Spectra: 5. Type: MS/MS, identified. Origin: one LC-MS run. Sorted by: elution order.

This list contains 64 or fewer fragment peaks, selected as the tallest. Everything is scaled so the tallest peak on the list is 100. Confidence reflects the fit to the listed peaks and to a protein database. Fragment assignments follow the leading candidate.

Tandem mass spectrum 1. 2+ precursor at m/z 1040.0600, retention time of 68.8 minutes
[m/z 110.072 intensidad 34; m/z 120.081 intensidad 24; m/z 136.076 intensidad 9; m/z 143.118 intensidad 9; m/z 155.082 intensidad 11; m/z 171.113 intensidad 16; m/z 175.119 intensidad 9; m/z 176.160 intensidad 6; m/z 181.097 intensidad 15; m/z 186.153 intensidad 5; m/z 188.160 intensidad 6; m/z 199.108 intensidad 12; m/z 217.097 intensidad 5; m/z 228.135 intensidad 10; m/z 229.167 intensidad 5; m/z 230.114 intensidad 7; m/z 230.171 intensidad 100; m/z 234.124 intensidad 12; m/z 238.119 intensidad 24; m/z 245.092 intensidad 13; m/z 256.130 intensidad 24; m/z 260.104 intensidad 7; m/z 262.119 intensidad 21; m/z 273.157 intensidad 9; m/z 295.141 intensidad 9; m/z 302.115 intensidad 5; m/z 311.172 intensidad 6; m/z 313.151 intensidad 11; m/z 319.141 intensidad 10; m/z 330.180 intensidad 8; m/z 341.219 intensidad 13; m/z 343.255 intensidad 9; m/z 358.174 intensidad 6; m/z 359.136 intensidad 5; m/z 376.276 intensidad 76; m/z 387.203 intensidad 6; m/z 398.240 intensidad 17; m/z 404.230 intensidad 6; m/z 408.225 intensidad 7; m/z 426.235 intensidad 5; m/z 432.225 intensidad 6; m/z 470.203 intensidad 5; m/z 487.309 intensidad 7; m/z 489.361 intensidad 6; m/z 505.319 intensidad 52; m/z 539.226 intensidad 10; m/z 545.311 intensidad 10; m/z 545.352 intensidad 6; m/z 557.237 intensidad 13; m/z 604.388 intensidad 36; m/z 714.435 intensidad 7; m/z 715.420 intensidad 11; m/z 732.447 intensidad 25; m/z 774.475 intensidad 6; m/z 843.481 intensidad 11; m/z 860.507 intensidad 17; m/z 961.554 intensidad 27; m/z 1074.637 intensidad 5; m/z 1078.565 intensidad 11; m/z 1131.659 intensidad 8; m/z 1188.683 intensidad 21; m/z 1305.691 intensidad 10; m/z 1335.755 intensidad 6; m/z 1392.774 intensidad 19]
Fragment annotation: 230.171 = whole tag, 376.276 = y1, 505.319 = y2, 604.388 = y3, 961.554 = y6, 732.447 = y4, 120.081 = F immonium, 238.119 = int. GPT-H2O, 256.130 = int. GPT, 262.119 = b2, 1188.683 = y9, 1392.774 = y11, 860.507 = y5, 171.113 = int. GI, 181.097 = int. PT-H2O, 557.237 = b6-NH3, 245.092 = b2-NH3, 199.108 = int. PT, 234.124 = a2, 843.481 = y5-NH3, 715.420 = y4-NH3, 155.082 = int. GP, 313.151 = int. GPTG, 319.141 = b3, 228.135 = int. QV, 143.118 = int. GI-CO, 1131.659 = y8, 487.309 = y2-H2O, 714.435 = y4-H2O, 230.114 = int. TQ, 358.174 = int. TQQ, 1335.755 = y10, 1074.637 = y7, 302.115 = b3-NH3, 426.235 = int. PTGIG
Best match: NFGPTGIGFGGLTQQVEK[+229.1629]
How sure: confident, 99%
Modified residues: a TMT 6/10/11-plex tag on K18
From protein: Cysteine and glycine-rich protein 3 (Csrp3, P50462)
Protein positions: 175-192

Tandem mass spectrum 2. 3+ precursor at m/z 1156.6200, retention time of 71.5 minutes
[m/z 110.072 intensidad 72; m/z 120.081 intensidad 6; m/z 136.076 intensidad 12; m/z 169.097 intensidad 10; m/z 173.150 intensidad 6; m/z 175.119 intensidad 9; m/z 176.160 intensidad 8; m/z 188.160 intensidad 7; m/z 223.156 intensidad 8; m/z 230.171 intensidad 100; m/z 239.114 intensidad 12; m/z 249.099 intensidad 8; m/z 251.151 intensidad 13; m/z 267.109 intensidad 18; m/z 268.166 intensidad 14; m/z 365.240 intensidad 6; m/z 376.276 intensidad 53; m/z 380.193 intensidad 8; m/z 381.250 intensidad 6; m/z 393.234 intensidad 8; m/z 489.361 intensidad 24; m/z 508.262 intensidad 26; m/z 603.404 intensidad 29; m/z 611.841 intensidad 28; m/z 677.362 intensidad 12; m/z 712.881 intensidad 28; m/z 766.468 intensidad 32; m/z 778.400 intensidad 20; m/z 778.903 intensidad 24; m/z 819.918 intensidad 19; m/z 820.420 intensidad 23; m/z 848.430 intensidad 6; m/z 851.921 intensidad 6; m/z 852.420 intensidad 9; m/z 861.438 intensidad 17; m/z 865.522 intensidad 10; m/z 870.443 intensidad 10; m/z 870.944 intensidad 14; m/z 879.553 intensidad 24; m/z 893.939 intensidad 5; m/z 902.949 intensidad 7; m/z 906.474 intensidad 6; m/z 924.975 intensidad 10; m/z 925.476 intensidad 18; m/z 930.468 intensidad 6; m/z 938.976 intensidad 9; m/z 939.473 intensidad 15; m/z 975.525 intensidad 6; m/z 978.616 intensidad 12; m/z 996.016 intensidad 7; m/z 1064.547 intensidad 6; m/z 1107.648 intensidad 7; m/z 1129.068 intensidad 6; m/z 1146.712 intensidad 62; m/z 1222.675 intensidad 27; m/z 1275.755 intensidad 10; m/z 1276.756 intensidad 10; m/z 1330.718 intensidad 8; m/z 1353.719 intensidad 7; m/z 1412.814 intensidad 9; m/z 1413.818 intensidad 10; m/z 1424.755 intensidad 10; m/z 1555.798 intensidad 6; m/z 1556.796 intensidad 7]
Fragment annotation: 230.171 = whole tag, 110.072 = H immonium, 1146.712 = y8, 376.276 = y1, 766.468 = y4, 603.404 = y3, 611.841 = b6^2+, 712.881 = b8^2+, 1222.675 = b6, 508.262 = b2, 879.553 = y5, 778.903 = b9^2+ 13C, 489.361 = y2, 778.400 = b9^2+, 267.109 = int. HE, 268.166 = int. PAV, 251.151 = int. HL, 239.114 = int. TH, 677.362 = b7^2+, 136.076 = Y immonium, 1276.756 = y9 13C, 865.522 = b3, 1275.755 = y9, 1424.755 = b8, 169.097 = int. PA, 1413.818 = y10 13C, 1412.814 = y10, 852.420 = b10^2+ 13C, 380.193 = int. LHE, 249.099 = int. HE-H2O, 393.234 = b1, 223.156 = int. HL-CO, 1556.796 = b9 13C, 1353.719 = b7, 1107.648 = b5, 365.240 = a1, 1555.798 = b9, 851.921 = b10^2+, 381.250 = int. PAVL
Best match: [+229.1629]-YDK[+229.1629]IEDMAMM[+15.9949]THLHEPAVLYNLK[+229.1629] at M+2
How sure: confident, 98%
Modified residues: a TMT 6/10/11-plex tag on the N-terminus, a TMT 6/10/11-plex tag on K3, oxidation on M10 and a TMT 6/10/11-plex tag on K23

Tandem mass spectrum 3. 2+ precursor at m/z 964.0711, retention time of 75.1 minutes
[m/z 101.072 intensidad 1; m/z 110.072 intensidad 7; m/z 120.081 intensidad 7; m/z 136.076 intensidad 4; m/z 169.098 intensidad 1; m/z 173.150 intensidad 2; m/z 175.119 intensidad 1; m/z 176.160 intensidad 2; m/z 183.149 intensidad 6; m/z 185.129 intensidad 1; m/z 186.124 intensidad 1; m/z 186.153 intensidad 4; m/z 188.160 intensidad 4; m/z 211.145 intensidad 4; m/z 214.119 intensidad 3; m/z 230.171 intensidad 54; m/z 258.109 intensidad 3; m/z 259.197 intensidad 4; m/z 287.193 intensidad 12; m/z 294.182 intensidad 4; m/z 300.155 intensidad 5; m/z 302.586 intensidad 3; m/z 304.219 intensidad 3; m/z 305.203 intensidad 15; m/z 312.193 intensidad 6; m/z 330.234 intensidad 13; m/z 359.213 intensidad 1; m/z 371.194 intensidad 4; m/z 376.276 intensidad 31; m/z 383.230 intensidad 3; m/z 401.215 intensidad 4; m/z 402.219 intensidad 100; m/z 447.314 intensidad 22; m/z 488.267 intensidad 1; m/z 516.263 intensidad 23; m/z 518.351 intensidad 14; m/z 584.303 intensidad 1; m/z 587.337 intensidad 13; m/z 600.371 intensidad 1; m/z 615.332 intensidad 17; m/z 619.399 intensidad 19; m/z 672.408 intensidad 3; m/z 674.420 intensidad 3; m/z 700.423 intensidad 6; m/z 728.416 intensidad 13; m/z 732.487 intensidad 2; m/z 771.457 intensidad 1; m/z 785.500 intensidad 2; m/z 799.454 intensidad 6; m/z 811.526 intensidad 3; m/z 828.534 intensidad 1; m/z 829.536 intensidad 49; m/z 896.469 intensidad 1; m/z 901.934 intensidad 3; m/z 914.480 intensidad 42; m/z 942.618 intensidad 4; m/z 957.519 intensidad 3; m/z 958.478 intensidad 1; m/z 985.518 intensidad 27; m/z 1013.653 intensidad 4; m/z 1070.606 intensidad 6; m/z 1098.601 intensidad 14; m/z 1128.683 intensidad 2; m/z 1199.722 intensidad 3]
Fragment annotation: 402.219 = b2, 230.171 = whole tag, 829.536 = y6, 914.480 = b7, 376.276 = y1, 985.518 = b8, 516.263 = b3, 447.314 = y2, 619.399 = y4, 615.332 = b4, 1098.601 = b9, 518.351 = y3, 587.337 = a4, 728.416 = b5, 287.193 = b1, 183.149 = int. IP-CO, 312.193 = int. PIT, 799.454 = b6, 700.423 = a5, 1070.606 = a9, 300.155 = int. LAD, 211.145 = int. IP, 294.182 = int. PIT-H2O, 1013.653 = y8, 371.194 = int. LADA, 942.618 = y7, 259.197 = a1, 811.526 = y6-H2O, 1199.722 = y10, 957.519 = a8, 214.119 = int. NV, 383.230 = int. PITA, 258.109 = int. ADA, 1128.683 = y9, 732.487 = y5, 488.267 = a3, 771.457 = a6, 186.124 = int. NV-CO, 185.129 = int. LA, 896.469 = b7-H2O
Best match: [+229.1629]-GN[+0.9840]NVLADAIPITAAK[+229.1629]
How sure: confident, 98%
Modified residues: a TMT 6/10/11-plex tag on the N-terminus, deamidation on N2 and a TMT 6/10/11-plex tag on K15
From protein: Nebulin (Neb, A0A571BF58)
Protein positions: 1302-1316

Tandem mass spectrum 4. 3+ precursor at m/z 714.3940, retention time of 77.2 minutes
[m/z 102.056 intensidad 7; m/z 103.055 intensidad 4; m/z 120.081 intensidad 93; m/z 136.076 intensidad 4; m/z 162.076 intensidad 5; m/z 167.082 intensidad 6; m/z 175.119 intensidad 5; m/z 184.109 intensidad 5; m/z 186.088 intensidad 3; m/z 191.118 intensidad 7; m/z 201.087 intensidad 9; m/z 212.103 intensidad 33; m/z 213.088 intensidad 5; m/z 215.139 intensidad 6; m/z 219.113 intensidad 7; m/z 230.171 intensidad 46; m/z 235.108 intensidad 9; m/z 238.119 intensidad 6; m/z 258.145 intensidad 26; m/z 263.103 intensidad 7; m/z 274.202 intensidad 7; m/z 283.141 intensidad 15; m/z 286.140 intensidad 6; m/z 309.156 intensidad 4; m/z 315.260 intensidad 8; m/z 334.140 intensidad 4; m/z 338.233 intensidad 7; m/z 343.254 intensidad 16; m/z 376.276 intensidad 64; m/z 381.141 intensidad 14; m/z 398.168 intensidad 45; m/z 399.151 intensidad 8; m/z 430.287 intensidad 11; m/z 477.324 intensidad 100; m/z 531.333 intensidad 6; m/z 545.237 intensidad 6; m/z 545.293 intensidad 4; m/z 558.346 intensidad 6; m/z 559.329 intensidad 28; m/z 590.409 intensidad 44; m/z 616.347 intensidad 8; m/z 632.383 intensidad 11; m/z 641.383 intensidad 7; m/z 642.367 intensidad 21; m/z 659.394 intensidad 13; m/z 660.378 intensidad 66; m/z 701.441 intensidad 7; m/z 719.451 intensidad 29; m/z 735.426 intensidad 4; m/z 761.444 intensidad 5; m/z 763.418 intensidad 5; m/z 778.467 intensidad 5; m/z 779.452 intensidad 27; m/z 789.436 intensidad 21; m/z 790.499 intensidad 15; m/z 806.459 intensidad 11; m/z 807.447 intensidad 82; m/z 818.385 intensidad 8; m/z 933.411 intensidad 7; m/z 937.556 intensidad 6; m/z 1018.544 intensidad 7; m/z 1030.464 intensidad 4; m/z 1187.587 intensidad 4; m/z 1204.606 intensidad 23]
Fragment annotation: 477.324 = y2, 120.081 = F immonium, 807.447 = b5, 660.378 = b4, 376.276 = y1, 230.171 = whole tag, 398.168 = int. PNAD, 590.409 = y3, 212.103 = int. PN, 719.451 = y4, 559.329 = b3, 779.452 = a5, 1204.606 = b9, 789.436 = b5-H2O, 642.367 = b4-H2O, 343.254 = b1, 283.141 = int. PNA, 430.287 = b2, 632.383 = a4, 235.108 = int. DF-CO, 201.087 = int. AE, 315.260 = a1, 701.441 = y4-H2O, 1018.544 = b7, 219.113 = int. FA, 263.103 = int. DF, 191.118 = int. FA-CO, 102.056 = E immonium, 531.333 = a3, 545.237 = int. PNADF, 215.139 = int. IT, 937.556 = y6, 184.109 = int. PN-CO, 334.140 = int. ADF, 1187.587 = b9-NH3, 186.088 = int. NA
Best match: [+229.1629]-LSQ[+0.9840]TFPNADFAEITK[+229.1629]
How sure: probable, 95%
Modified residues: a TMT 6/10/11-plex tag on the N-terminus, deamidation on Q3 and a TMT 6/10/11-plex tag on K15
From protein: Albumin (Alb, P07724)
Protein positions: 243-257

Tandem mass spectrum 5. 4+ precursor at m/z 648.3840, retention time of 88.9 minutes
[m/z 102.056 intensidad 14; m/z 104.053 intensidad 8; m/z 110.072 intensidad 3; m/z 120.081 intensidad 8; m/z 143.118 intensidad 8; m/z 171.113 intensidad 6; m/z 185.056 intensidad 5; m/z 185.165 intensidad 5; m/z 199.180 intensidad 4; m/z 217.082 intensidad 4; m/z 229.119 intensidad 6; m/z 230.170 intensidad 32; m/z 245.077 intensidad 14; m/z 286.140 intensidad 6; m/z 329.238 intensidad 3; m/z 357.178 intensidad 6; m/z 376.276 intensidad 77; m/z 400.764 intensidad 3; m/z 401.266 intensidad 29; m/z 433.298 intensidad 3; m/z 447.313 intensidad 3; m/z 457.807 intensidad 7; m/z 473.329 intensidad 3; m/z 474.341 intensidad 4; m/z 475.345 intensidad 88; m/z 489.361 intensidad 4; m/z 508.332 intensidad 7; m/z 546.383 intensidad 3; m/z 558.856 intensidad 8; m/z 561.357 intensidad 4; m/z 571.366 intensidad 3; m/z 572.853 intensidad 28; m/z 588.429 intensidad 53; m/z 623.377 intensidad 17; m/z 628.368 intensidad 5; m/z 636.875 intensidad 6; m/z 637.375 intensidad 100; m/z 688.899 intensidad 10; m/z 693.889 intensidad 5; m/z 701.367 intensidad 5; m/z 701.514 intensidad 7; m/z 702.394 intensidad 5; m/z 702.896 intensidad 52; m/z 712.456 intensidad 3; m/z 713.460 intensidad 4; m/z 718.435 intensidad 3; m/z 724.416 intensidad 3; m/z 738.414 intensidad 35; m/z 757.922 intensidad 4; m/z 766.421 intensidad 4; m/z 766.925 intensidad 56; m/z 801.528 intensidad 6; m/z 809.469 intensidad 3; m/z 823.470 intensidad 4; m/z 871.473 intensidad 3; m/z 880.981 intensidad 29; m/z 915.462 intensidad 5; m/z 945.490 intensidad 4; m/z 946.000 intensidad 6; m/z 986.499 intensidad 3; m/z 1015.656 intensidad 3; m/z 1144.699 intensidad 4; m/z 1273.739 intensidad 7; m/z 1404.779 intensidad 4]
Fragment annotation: 637.375 = b7^2+, 475.345 = y2, 376.276 = y1, 766.925 = b10^2+, 588.429 = y3, 702.896 = b8^2+, 738.414 = b9^2+, 230.170 = whole tag, 401.266 = b3^2+, 880.981 = b12^2+, 572.853 = b6^2+, 102.056 = E immonium, 245.077 = int. DE, 143.118 = int. GL-CO, 104.053 = M immonium, 508.332 = b5^2+, 701.514 = y4, 1273.739 = b7, 457.807 = b4^2+, 171.113 = int. GL, 286.140 = int. GLD, 229.119 = int. N[+0.9840]L, 801.528 = b3, 357.178 = int. AGLD, 628.368 = b7-H2O^2+, 693.889 = b8-H2O^2+, 757.922 = b10-H2O^2+, 1144.699 = b6, 217.082 = int. DE-CO, 823.470 = b11^2+, 1404.779 = b8, 1015.656 = b5, 329.238 = b1
Best match: [+229.1629]-VK[+229.1629]N[+0.9840]LTEEMAGLDEIIVK[+229.1629]
How sure: confident, 99%
Modified residues: a TMT 6/10/11-plex tag on the N-terminus, a TMT 6/10/11-plex tag on K2, deamidation on N3 and a TMT 6/10/11-plex tag on K17
From protein: Myosin-7 (Myh7, Q91Z83)
Protein positions: 975-991

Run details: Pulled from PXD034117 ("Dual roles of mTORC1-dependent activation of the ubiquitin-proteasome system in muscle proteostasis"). The biological material was derived from Mus musculus. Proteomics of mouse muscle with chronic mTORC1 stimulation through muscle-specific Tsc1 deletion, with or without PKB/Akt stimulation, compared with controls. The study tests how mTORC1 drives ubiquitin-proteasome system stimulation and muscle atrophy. Experimental condition: material: skeletal muscle. Proteins were cut into peptides with trypsin. The mass spectrometer used for acquisition was Q Exactive HF.